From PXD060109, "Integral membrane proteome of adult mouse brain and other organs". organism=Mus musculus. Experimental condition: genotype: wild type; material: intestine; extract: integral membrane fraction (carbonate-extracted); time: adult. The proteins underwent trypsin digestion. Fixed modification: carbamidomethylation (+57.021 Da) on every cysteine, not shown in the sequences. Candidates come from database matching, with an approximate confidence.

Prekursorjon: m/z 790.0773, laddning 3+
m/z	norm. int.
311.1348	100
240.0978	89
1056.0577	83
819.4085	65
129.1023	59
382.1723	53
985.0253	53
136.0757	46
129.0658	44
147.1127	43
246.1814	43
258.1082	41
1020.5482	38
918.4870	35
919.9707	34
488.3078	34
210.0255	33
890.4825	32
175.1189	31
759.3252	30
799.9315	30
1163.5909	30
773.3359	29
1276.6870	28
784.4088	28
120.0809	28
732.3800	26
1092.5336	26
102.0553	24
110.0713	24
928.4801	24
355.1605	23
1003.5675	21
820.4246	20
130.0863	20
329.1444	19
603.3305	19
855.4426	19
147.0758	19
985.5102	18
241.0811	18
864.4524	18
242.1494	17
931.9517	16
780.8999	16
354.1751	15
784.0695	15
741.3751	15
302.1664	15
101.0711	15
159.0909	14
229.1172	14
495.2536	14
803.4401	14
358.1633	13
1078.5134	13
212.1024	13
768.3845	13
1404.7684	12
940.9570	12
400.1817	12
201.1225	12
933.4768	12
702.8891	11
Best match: EQAALQEGHKLCLSTVDLEVK
P(correct): 99%
Competing matches: none found
Monoisotopic mass: 2367.2104 Da
Backbone bonds with an ion: 16 of 20
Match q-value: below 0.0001
Protein's organism: Mus musculus
Precursor neutral mass: 2367.210 Da
Order taken from the database: E1-Q2, G8-H9, T15-V16, L18-E19
Ion assignments:
101.0711 → imm. Q
102.0553 → a1
110.0713 → imm. H
129.1023 → y1-H2O
130.0863 → y1-NH3
147.1127 → y1
201.1225 → internal-LS
229.1172 → internal-DL
240.0978 → b2-H2O
241.0811 → b2-NH3
242.1494 → internal-LQ
246.1814 → y2
258.1082 → b2
302.1664 → y5²⁺
311.1348 → b3-H2O
329.1444 → b3
382.1723 → b4-H2O
400.1817 → b4
488.3078 → y4
495.2536 → b5-H2O
603.3305 → y5
702.8891 → y12²⁺
784.0695 → prec-H2O³⁺
784.4088 → prec-NH3³⁺
799.9315 → y14²⁺
803.4401 → y7
855.4426 → y15-H2O²⁺
864.4524 → y15²⁺
890.4825 → y8
919.9707 → y16-NH3²⁺
928.4801 → y16²⁺
931.9517 → b17-H2O²⁺
940.9570 → b17²⁺
985.0253 → y17²⁺
1003.5675 → y9
1020.5482 → y18²⁺
1056.0577 → y19²⁺
1092.5336 → b10
1163.5909 → y10
1276.6870 → y11
1404.7684 → y12